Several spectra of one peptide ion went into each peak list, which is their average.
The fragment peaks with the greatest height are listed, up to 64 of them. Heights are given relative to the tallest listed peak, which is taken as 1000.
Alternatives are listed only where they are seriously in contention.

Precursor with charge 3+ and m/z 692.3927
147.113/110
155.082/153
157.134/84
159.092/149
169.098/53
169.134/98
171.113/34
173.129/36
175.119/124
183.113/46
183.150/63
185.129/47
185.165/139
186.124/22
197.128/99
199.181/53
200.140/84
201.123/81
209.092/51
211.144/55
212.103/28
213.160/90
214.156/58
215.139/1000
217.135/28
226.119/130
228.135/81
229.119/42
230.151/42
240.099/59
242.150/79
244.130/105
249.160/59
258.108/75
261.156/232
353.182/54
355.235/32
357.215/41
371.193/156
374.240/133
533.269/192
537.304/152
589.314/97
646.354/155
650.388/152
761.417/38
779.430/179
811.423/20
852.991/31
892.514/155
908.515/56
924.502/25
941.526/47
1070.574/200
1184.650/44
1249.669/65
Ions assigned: y1 +K 147.11, y2 +N 261.16, y3 +L 374.24, y4 +Y 537.30, y5 +L 650.39, y6 +E 779.43, y7 +L 892.51, y10 +DEI 1249.67, y14++ 852.99, b3 +IEQ 371.19, b8 941.53, b9 +E 1070.57, y2-NH3 244.13, y3-NH3 357.22, y6-H2O 761.42, y15-NH3++ 908.52, b3-H2O 353.18, b8-NH3 924.50, a2 215.14, int. LN-CO 200.14, int. QL-CO 214.16, int. LN 228.14, int. TK 230.15, int. EQ-H2O 240.10, int. QL 242.15, int. EQ 258.11, int. QLL 355.24
Sequences that fit: {"IEQLLTKDEILELYLNK": 0.99}
PTMs: none | Calculated mass: 2074.1562 Da | Share of listed intensity explained: 60% | Cleavages seen: 11 of 16

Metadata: The sample was prepared from Escherichia coli. Fragmentation | HCD.